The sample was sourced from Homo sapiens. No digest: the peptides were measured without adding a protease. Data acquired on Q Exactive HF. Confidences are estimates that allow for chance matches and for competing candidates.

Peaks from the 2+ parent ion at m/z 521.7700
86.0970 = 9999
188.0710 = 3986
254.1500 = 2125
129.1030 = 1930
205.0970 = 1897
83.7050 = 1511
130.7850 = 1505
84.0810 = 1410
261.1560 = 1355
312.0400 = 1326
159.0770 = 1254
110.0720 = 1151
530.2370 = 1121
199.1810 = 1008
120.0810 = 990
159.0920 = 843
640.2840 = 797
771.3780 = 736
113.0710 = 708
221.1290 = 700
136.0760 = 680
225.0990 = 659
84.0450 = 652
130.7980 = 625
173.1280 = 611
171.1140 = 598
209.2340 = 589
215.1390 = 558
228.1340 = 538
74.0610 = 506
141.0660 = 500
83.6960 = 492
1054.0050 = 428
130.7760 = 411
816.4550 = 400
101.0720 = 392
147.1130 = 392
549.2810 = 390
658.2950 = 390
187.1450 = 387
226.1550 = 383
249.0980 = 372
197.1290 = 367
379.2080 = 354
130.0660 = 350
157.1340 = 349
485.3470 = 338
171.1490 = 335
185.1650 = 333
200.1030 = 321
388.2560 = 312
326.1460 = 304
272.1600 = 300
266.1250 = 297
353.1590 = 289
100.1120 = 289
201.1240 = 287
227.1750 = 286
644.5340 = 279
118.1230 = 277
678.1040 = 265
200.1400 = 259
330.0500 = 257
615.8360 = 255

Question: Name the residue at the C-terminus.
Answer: Tryptophan, written W.

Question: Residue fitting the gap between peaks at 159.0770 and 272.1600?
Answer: Gap of 113.0830 observed, consistent with residue mass 113.0841 for leucine or isoleucine (L/I).

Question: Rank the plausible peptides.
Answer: GTLLQHSTW (confidence 99%)

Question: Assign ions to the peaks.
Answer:
86.10: imm L/I
254.15: b3-H2O
205.10: y1
159.08: b2
110.07: imm H
530.24: y4
159.09: imm W
640.28: y5-H2O
771.38: y6
84.05: imm Q-NH3
74.06: imm T
141.07: b2-H2O
101.07: imm Q
658.30: y5
379.21: int LQH
326.15: int HST
272.16: b3
353.16: int QHS

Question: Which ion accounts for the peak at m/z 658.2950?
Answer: Assignment for m/z 658.2950: y5, i.e. the last 5 residues (QHSTW), charge 1+.

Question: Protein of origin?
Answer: Protein MON2 homolog (MON2, Q7Z3U7), residues 1056 to 1064.

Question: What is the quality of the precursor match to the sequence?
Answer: +1.1 ppm, based on a calculated m/z of 521.7694.